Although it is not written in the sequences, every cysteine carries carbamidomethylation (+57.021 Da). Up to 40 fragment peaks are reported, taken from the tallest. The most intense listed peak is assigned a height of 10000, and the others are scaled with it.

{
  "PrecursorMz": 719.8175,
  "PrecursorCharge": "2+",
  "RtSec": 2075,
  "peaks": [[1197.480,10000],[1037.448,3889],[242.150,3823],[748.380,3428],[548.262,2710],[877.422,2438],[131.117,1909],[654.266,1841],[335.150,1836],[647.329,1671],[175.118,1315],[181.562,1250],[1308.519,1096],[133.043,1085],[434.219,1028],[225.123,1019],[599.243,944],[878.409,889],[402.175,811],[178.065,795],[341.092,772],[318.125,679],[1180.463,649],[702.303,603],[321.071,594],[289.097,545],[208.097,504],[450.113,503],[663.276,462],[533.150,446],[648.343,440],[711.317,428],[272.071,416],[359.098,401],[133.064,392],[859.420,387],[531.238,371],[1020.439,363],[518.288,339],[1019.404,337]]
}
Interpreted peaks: 175.118 y1 +R, 335.150 y2 +C, 434.219 y3 +V, 548.262 y4 +N, 647.329 y5 +V, 748.380 y6 +T, 877.422 y7 +E, 1037.448 y8 +C, 1197.480 y9 +C, 599.243 y9++, 663.276 y10++ +Q, 242.150 b2 +IQ, 402.175 b3 +C, 318.125 y2-NH3, 531.238 y4-NH3, 859.420 y7-H2O, 1020.439 y8-NH3, 1180.463 y9-NH3, 1308.519 y10-NH3, 654.266 y10-H2O++, 225.123 b2-NH3, 289.097 int. QC, 321.071 int. CC, 450.113 int. CCE, 133.043 immonium C(cam)
Match: IQCCETVNVCR
Confidence: high, 99%
Other contenders: nothing close
PTMs: only the fixed ones
Formula: C55H95N19O20S3
Theoretical neutral mass: 1437.6163 Da
Error: +2.9 ppm
Backbone bonds with an ion: 10 of 10
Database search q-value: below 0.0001
Species: Homo sapiens
Neutral mass: 1437.620 Da

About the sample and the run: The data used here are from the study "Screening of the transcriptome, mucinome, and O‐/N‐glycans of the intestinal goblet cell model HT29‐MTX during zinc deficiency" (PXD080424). The sample originates from Homo sapiens. Proteins were digested with trypsin. Setup: Orbitrap Eclipse, HCD.